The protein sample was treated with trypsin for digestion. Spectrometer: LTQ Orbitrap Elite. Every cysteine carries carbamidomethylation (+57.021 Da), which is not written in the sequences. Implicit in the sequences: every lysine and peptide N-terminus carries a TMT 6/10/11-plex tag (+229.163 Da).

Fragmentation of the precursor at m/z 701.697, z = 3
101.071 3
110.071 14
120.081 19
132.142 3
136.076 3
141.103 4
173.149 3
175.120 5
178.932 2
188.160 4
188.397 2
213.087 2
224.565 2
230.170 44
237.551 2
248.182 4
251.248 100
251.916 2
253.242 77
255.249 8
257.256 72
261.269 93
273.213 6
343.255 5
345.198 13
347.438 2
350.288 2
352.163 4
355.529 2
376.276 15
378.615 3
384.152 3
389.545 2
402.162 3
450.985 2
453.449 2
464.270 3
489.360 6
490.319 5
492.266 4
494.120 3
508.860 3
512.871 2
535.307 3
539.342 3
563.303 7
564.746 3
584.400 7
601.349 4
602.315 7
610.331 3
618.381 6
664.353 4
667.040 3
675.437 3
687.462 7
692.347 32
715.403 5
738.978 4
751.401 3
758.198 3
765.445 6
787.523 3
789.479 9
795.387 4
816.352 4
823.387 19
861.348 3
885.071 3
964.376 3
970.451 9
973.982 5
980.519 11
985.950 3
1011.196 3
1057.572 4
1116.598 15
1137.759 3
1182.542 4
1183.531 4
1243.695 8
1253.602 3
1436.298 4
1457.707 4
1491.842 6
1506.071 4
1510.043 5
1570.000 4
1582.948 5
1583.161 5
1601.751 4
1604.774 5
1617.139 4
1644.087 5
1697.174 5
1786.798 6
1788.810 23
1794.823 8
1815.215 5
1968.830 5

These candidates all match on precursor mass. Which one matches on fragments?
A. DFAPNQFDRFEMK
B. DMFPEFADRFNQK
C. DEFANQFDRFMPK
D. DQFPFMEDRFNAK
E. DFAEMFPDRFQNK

E
Series b and y, matched ions: 4 for A, 5 for B, 3 for C, 2 for D and 11 for E.

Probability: 0.99
Annotation: 376.276 (y1), 490.319 (y2), 618.381 (y3), 765.445 (y4), 345.198 (b1), 492.266 (b2), 563.303 (b3), 692.347 (b4), 823.387 (b5), 970.451 (b6), 1182.542 (b8), 601.349 (y3-NH3), 1116.598 (y7-NH3), 464.270 (a2), 535.307 (a3), 664.353 (a4), 795.387 (a5), 101.071 (immonium Q), 120.081 (immonium F), 230.170 (cleaved tag)